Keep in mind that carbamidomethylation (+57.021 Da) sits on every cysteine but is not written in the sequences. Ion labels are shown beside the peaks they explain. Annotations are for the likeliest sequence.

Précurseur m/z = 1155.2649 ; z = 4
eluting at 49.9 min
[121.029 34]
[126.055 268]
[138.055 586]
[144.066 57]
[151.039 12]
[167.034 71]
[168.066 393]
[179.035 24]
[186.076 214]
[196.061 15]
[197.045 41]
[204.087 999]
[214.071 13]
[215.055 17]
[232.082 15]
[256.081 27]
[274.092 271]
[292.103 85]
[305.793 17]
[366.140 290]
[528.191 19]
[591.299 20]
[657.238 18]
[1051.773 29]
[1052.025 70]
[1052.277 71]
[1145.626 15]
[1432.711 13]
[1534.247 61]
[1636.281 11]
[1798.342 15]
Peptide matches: no reliable match

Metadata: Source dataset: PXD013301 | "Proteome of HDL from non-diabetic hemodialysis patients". The sample material stems from Homo sapiens. Sample details: material: HDL from plasma; clinical group: hemodialysis, non-diabetic. Protein digestion was performed with trypsin. Run on Q Exactive.